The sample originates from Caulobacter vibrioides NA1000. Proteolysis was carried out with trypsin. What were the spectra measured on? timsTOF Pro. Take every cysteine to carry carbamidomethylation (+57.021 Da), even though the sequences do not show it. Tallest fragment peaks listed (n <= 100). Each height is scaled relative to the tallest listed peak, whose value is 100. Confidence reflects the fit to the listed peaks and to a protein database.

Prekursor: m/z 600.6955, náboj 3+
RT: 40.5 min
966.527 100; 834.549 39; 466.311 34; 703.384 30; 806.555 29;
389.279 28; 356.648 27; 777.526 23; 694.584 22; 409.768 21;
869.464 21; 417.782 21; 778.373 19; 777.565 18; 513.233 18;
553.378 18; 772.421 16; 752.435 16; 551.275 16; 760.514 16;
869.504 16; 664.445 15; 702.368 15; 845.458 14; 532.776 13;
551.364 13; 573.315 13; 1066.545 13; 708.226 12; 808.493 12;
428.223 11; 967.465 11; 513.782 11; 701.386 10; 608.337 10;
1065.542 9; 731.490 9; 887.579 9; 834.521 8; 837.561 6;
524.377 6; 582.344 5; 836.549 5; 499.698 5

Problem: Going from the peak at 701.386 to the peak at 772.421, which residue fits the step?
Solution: The residue mass of alanine (A) is 71.037, which matches the gap of 71.035.

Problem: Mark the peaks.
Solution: 573.315 -> y5, 701.386 -> y7 +GA, 772.421 -> y8 +A, 869.464 -> y9 +P, 966.527 -> y10 +P, 808.493 -> y16^2, 551.364 -> b5, 664.445 -> b6 +I, 777.526 -> b7 +L, 834.549 -> b8 +G, 417.782 -> b8^2, 466.311 -> b9^2 +P, 760.514 -> b7-NH3, 806.555 -> a8

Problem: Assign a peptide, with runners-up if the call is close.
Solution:
* IALRPILGPPAGAPTIDK: secure

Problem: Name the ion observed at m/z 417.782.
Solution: The ion observed at m/z 417.782 is b8^2. It represents the first 8 residues (IALRPILG), charge 2+.